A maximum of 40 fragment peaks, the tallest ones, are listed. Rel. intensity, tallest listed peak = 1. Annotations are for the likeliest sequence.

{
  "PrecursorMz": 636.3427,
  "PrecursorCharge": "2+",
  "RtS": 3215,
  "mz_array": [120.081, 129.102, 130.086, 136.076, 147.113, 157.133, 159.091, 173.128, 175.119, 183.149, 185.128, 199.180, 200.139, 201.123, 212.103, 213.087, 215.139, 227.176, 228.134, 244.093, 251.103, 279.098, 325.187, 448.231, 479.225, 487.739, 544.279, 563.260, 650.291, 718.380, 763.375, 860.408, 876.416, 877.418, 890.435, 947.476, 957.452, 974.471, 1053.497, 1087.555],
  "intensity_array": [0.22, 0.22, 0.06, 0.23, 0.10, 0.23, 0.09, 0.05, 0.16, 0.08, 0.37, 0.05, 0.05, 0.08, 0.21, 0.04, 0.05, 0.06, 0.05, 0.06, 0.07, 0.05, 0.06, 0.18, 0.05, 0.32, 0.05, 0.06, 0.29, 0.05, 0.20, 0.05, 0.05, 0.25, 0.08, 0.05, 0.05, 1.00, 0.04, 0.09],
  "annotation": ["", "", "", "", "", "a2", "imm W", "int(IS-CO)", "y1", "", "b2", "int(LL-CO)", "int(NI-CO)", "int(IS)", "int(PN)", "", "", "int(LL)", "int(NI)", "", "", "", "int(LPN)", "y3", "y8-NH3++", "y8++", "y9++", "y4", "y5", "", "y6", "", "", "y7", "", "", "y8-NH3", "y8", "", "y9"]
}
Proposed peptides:
#1 ALLPNISDWSR: 99%
Modifications: none
Formula: C57H90N16O17
Calculated monoisotopic mass: 1270.6670 Da
Share of listed intensity explained: 73%
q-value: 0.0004
Measured neutral mass: 1270.671 Da

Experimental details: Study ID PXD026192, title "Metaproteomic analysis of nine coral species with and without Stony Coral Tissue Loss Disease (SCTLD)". Sample details: organism: Pseudodiploria strigosa; material: coral nubbin (tissue with skeleton). The peptides result from digestion with trypsin. Which instrument? Orbitrap Fusion Lumos.